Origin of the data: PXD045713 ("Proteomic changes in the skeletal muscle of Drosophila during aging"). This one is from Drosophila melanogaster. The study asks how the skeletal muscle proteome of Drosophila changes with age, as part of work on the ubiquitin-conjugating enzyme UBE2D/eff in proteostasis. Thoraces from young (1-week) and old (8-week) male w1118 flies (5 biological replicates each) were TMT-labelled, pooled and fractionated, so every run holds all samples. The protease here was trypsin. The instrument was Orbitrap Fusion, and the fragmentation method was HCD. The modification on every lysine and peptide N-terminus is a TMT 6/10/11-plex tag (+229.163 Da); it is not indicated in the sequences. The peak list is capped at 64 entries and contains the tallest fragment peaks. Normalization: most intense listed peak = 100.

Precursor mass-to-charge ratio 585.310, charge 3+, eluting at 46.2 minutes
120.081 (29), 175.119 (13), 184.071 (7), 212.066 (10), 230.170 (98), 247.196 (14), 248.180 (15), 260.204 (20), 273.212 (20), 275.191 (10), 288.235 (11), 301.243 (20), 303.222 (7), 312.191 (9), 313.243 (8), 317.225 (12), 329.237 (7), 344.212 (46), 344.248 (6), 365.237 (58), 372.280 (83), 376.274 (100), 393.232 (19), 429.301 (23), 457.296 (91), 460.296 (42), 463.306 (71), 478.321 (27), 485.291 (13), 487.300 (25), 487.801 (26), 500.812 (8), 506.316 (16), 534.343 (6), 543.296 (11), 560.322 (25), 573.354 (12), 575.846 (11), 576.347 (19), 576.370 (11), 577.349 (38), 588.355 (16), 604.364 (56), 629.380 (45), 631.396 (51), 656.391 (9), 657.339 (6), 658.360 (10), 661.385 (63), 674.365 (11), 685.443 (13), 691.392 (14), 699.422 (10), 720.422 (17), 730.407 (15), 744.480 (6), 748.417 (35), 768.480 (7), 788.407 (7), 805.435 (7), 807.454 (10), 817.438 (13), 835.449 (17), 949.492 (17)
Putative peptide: NLFGSSNNNNSK (confident)
Elemental formula: C68[13C]8H122N20[15N]2O25
Calculated mass: 1752.9161 Da
Protein match: AT01533p (Tmem214, Q9VKM7)
Position in protein: 48-59
Species: Drosophila melanogaster
Neutral mass: 1752.908 Da
Identified fragments: 376.274 y1 | 230.170 whole tag | 457.296 b2 | 463.306 y2 | 661.385 b4 | 604.364 b3 | 344.212 b1 | 577.349 y3 | 748.417 b5 | 120.081 F immonium | 560.322 y3-NH3 | 429.301 a2 | 835.449 b6 | 949.492 b7 | 720.422 a5 | 730.407 b5-H2O | 691.392 y4 | 817.438 b6-H2O | 576.370 a3 | 674.365 y4-NH3 | 807.454 a6 | 788.407 y5-NH3 | 805.435 y5